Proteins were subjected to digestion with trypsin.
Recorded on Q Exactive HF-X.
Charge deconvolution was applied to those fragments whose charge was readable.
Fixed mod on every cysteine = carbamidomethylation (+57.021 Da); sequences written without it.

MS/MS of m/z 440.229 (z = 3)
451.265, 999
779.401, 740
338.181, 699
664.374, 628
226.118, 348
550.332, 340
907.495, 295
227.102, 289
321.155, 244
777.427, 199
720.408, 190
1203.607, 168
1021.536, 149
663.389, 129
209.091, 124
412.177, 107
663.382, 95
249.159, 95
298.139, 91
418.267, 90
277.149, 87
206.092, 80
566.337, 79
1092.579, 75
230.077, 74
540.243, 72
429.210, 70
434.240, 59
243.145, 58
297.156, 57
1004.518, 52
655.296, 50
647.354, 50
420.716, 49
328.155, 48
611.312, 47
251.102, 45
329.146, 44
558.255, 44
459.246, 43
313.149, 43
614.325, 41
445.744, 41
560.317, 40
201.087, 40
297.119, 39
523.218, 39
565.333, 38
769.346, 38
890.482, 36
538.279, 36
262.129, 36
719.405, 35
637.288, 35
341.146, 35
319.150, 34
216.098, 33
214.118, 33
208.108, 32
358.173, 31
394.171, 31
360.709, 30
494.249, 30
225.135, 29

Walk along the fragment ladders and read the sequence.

At charge 3+, a precursor m/z of 440.229 gives a neutral mass of 1317.665 Da.

y ladder from the C-terminus, baseline water + proton = 19.018:
y2 338.181: +319.163 = maybe R + Y; order not shown
y3 451.265: +113.084 = L/I
y4 550.332: +99.067 = V
y5 664.374: +114.042 = N
y6 779.401: +115.027 = D
y7 907.495: +128.094 = K
y8 1021.536: +114.041 = N
y9 1092.579: +71.043 = A
MH+ exceeds the last y ion by 226.09, corresponding to maybe E + P; order not shown

b series, N-terminal residue first, counted from a proton (1.007):
b2 227.102: +226.095 = maybe E + P; order not shown
b3 298.139: +71.037 = A
b4 412.177: +114.038 = N
b6 655.296: +243.119 = maybe D + K, or G + W, or R + S; order not shown
b7 769.346: +114.050 = N

The steps fix [226.095]ANKDNVL[319.163], where a mass stands for residues that they leave open. I and L are not distinguished.

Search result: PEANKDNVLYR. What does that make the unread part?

226.095 = PE (calculated 226.095)
319.163 = YR (calculated 319.164)
The whole peptide comes to 1317.668 Da, against 1317.665 measured.

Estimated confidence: confident, 99%
Annotation: y2 = 338.181; y3 = 451.265; y4 = 550.332; y5 = 664.374; y6 = 779.401; y7 = 907.495; y8 = 1021.536; y9 = 1092.579; y10^2+ = 611.312; b2 = 227.102; b3 = 298.139; b4 = 412.177; b6 = 655.296; b6^2+ = 328.155; b7 = 769.346; y2-NH3 = 321.155; y3-NH3 = 434.240; y5-NH3 = 647.354; y8-NH3 = 1004.518; y9-NH3^2+ = 538.279; y10-H2O = 1203.607; b2-H2O = 209.091; b4-H2O = 394.171; b5-NH3^2+ = 262.129; b6-H2O = 637.288; b6-H2O^2+ = 319.150; int. EA = 201.087; int. NV = 214.118; int. DN = 230.077; int. NK = 243.145; int. DNV = 329.146; int. NKD = 358.173; int. ANKD = 429.210